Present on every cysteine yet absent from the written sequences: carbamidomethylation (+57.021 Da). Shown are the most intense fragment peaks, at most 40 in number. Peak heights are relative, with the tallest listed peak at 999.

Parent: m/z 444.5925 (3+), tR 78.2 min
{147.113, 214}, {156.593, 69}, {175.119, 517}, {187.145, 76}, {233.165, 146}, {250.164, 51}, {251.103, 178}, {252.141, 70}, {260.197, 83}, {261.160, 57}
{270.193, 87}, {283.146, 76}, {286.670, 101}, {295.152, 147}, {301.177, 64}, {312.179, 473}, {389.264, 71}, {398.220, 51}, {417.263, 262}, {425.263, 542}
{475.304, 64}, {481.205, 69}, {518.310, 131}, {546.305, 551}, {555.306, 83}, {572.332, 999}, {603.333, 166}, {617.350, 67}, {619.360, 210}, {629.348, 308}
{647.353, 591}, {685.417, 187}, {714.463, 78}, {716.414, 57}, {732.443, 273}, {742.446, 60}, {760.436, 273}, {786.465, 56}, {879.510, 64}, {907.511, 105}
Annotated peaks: 175.12 (y1); 312.18 (y2); 156.59 (y2++); 425.26 (y3); 572.33 (y4); 286.67 (y4++); 685.42 (y5); 786.47 (y6); 270.19 (b2); 417.26 (b3); 546.31 (b4); 647.35 (b5); 760.44 (b6); 907.51 (b7); 295.15 (y2-NH3); 555.31 (y4-NH3); 629.35 (b5-H2O); 389.26 (a3); 518.31 (a4); 619.36 (a5); 732.44 (a6); 879.51 (a7); 233.17 (internal LF-CO); 261.16 (internal LF); 398.22 (internal FIH)
Hits:
* RLFETLFIHR - 99%
Modifications: none; Chemical formula: C63H98N18O14; Calculated monoisotopic mass: 1330.7510 Da; Mass error: +3.5 ppm; Intensity explained: 82%; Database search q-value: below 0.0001; From protein: very-long-chain enoyl-CoA reductase (101742899, A0A8R1WJD8); Position in protein: 135-144; Order not shown by the fragments: R1-L2

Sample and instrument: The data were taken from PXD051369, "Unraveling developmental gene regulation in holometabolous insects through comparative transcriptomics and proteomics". The material is from Bombyx mori. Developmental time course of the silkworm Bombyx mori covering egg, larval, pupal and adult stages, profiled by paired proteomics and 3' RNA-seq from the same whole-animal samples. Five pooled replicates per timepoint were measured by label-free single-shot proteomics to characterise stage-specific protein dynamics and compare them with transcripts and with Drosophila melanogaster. Recorded for this sample: material: whole animal; time: pupa, day 3 post-pupation; stage: pupa. Proteins were proteolysed with trypsin. Spectra from Orbitrap Exploris 480, fragmentation method HCD.